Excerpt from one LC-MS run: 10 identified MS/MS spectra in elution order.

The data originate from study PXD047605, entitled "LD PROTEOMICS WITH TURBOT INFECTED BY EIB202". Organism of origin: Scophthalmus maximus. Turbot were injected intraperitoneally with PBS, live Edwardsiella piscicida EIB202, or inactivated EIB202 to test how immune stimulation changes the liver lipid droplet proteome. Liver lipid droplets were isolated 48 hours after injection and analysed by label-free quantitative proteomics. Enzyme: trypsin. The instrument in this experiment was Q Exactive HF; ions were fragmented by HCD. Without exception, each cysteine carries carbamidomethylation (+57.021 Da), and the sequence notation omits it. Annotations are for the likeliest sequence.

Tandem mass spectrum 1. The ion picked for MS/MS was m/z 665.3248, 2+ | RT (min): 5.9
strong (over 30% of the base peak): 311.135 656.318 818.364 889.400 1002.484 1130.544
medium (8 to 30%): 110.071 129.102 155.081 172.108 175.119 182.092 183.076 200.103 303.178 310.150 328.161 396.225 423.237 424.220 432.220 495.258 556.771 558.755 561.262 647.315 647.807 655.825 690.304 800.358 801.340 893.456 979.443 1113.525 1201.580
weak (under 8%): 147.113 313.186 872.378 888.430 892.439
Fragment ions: y1 175.119 | y2 303.178 | y3 432.220 | y4 561.262 | y5 690.304 | y6 818.364 | y7 889.400 | y8 1002.484 | y9 1130.544 | y10 1201.580 | b2 200.103 | b3 328.161 | y6-H2O 800.358 | y6-NH3 801.340 | y7-NH3 872.378 | y9-NH3 1113.525 | y9-H2O(2+) 556.771 | b2-H2O 182.092 | b2-NH3 183.076 | b3-H2O 310.150 | b3-NH3 311.135 | b4-H2O 423.237 | b4-NH3 424.220 | b5-NH3 495.258 | a2 172.108 | precursor-H2O(2+) 656.318 | internal-AQL 313.186
Candidate: QAQLAQEEEQR
Confidence: 99%
Next best: none
PTMs: none; Monoisotopic mass: 1328.6321 Da; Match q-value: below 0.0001; Residues whose order the peaks leave open: none

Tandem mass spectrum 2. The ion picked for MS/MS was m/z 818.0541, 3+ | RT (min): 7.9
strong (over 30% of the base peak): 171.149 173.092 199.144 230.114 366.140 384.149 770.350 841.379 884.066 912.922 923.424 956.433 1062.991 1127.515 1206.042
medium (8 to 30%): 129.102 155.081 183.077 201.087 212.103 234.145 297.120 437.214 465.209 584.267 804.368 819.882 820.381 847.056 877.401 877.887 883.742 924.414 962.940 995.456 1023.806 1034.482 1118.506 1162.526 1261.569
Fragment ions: y7 770.350 | y17(2+) 819.882 | y18(2+) 877.401 | y19(2+) 912.922 | y20(2+) 956.433 | y22(2+) 1034.482 | y23(2+) 1062.991 | y24(2+) 1127.515 | b2 199.144 | y24-H2O(2+) 1118.506 | a2 171.149 | y17(2+) 13C 820.381
Candidate: VVEGGVSADVGTGTTSAGHGTQHGDR
Confidence: 90%
Next best: none
PTMs: none; Monoisotopic mass: 2451.1375 Da; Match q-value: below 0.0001; Residues whose order the peaks leave open: G5-V6, V10-H19, G20-R26

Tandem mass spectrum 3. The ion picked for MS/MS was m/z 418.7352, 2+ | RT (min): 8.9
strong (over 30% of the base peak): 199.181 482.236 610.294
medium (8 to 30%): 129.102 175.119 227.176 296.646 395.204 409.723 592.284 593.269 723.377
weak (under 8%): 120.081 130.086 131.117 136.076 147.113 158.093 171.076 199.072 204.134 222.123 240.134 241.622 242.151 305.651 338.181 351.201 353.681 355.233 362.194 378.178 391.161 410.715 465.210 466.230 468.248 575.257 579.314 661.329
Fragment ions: y1 175.119 | y2 338.181 | y3 395.204 | y4 482.236 | y4(2+) 241.622 | y5 610.294 | y5(2+) 305.651 | y6 723.377 | y6(2+) 362.194 | b2 227.176 | b3 355.233 | y1-NH3 158.093 | y3-NH3 378.178 | y4-NH3 465.210 | y5-H2O 592.284 | y5-NH3 593.269 | y5-H2O(2+) 296.646 | y6-NH3(2+) 353.681 | a2 199.181 | internal-LQ 242.151 | immonium Y 136.076
Candidate: LLQSGYR
Confidence: 99%
Next best: none
PTMs: none; Monoisotopic mass: 835.4552 Da; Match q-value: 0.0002; Residues whose order the peaks leave open: none

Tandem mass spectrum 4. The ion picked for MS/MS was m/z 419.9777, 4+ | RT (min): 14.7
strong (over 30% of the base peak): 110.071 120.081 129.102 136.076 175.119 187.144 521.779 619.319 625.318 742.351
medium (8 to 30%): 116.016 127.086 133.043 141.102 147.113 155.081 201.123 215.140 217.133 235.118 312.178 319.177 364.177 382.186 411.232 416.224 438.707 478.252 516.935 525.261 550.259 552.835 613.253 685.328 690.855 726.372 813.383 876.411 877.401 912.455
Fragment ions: y1 175.119 | y7 813.383 | y8 912.455 | y9(2+) 525.261 | y12(2+) 690.855 | y13(2+) 726.372 | y14(3+) 516.935 | immonium H 110.071 | immonium F 120.081
Candidate: KPAAIFHVTVGEHDR
Confidence: 99%
Next best: none
PTMs: none; Monoisotopic mass: 1675.8794 Da; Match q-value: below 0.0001; Residues whose order the peaks leave open: A4-F6, T9-D14

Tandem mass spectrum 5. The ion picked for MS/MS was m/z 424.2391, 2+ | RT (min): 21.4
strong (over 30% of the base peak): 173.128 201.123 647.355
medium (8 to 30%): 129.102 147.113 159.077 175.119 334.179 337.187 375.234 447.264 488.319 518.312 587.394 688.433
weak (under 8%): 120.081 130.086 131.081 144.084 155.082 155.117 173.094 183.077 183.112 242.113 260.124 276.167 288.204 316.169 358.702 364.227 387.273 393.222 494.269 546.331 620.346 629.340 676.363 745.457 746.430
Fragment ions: y1 175.119 | y2 288.204 | y3 387.273 | y4 518.312 | y5 647.355 | y6 746.430 | b2 201.123 | y5-H2O 629.340 | b2-H2O 183.112 | a2 173.128
Candidate: TVEMVIR
Confidence: 99%
Next best: none
PTMs: none; Monoisotopic mass: 846.4633 Da; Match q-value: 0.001; Residues whose order the peaks leave open: none
Apparently also in the isolation window: TGTVISLR, charge 2, m/z 423.76; its peaks: b2 159.077 | b3 260.124 | y3 375.234 | y4 488.319 | y6 688.433 | y7 745.457

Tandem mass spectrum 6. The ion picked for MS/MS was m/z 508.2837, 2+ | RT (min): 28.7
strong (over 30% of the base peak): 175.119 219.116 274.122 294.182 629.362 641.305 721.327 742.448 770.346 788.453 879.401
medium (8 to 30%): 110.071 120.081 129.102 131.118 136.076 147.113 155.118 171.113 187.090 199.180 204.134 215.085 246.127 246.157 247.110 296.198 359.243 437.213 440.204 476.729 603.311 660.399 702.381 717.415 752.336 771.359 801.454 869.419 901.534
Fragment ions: y1 147.113 | y7 629.362 | y8 742.448 | b2 274.122 | y1-H2O 129.102 | a2 246.127
Candidate: LCIPGGGITK
Confidence: 90%
Next best: none
PTMs: only the fixed ones; Monoisotopic mass: 1014.5532 Da; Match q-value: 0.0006; Residues whose order the peaks leave open: L1-C2, P4-T9
Apparently also in the isolation window: M[Oxidation]VEGFFDR, charge 2, m/z 508.73; its peaks: y1 175.119 | b2 247.110 | y3 437.213 | y5 641.305 | y6 770.346 | y7 869.419

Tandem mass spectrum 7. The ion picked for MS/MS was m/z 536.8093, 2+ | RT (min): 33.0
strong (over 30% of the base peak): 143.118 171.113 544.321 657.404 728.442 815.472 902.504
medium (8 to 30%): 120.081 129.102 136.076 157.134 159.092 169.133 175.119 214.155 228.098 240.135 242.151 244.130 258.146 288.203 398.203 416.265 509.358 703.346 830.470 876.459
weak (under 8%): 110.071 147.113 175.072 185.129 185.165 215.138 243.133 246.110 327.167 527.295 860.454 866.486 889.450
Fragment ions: y1 175.119 | y2 288.203 | y3 416.265 | y4 544.321 | y5 657.404 | y6 728.442 | y7 815.472 | y8 902.504 | b2 171.113 | b3 258.146 | y4-NH3 527.295 | b3-H2O 240.135 | b4-H2O 327.167 | b5-H2O 398.203 | a2 143.118 | internal-AL-CO 157.134 | internal-SS 175.072 | internal-AL 185.129 | internal-LQ-CO 214.155 | internal-SSA-H2O 228.098 | internal-LQ 242.151 | internal-SSA 246.110
Candidate: GLSSALQQLR
Confidence: 99%
Next best: none
PTMs: none; Monoisotopic mass: 1071.6037 Da; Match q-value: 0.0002; Residues whose order the peaks leave open: G1-L2

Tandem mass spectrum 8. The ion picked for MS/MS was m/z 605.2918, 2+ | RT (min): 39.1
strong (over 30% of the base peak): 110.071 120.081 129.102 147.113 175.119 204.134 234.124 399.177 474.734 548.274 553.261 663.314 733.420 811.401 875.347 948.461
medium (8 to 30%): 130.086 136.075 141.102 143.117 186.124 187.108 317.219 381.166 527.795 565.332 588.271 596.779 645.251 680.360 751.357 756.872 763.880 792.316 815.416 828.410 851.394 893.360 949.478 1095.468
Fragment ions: y1 147.113 | y2 204.134 | y3 317.219 | y5 565.332 | y6 680.360 | y7 811.401 | y8 948.461 | y8(2+) 474.734 | y9(2+) 548.274 | b3 399.177 | b5 645.251 | b6 792.316 | b7 893.360 | y1-H2O 129.102 | y1-NH3 130.086 | y2-H2O 186.124 | y2-NH3 187.108 | b3-H2O 381.166 | b7-H2O 875.347 | a2 234.124 | precursor-NH3(2+) 596.779 | immonium H 110.071 | immonium F 120.081
Candidate: NFHMDFTIGK
Confidence: 99%
Next best: none
PTMs: none; Monoisotopic mass: 1208.5648 Da; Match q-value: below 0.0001; Residues whose order the peaks leave open: none

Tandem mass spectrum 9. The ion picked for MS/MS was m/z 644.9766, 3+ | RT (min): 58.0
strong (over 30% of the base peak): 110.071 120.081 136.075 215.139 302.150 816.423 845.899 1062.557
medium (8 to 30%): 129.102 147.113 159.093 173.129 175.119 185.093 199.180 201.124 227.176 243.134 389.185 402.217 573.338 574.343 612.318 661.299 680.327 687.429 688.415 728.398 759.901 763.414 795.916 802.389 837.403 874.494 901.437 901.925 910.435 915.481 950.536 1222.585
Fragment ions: y1 147.113 | y5 661.299 | y10 1222.585 | y11(2+) 680.327 | y13(2+) 802.389 | y14(2+) 845.899 | y15(2+) 910.435 | b2 243.134 | y1-H2O 129.102 | y14-NH3(2+) 837.403 | y15-H2O(2+) 901.437 | y15-NH3(2+) 901.925 | a2 215.139 | immonium H 110.071 | immonium F 120.081
Candidate: IESPFHSVDFLDDFHK
Confidence: 90%
Next best: none
PTMs: none; Monoisotopic mass: 1931.9054 Da; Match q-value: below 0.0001; Residues whose order the peaks leave open: P4-F5, S7-L11, D12-H15

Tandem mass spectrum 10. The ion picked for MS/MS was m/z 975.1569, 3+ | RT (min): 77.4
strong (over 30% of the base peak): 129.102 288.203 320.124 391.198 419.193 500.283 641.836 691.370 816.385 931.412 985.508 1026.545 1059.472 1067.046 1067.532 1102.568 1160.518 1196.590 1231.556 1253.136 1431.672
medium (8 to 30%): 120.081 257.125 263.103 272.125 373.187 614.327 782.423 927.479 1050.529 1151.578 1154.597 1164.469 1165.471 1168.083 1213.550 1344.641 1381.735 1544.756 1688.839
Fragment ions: y10 1050.529 | y11 1151.578 | y16 1688.839 | y19(2+) 985.508 | y20(2+) 1067.046 | y21(2+) 1102.568 | y22(2+) 1168.083 | y23(2+) 1196.590 | y24(2+) 1253.136 | b2 263.103 | b3 320.124 | b4 419.193 | y1-H2O 129.102 | b26-H2O(2+) 1344.641 | a4 391.198 | internal-DGV 272.125 | immonium F 120.081
Candidate: FDGVLGMAYPAISVDHVTPVFDTAMAAK
Confidence: 90%
Next best: none
PTMs: none; Monoisotopic mass: 2922.4296 Da; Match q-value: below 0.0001; Residues whose order the peaks leave open: F1-D2, P10-I12, S13-V17, P19-K28
Apparently also in the isolation window: KPTETQELVQQVLSLATQDSDNPDLR, charge 3, m/z 975.83; its peaks: y2 288.203 | y4 500.283 | y5 614.327 | y7 816.385 | b8 927.479 | y8 931.412 | b9 1026.545 | y9 1059.472 | y10 1160.518 | y11 1231.556 | b12 1381.735 | y13 1431.672 | y14 1544.756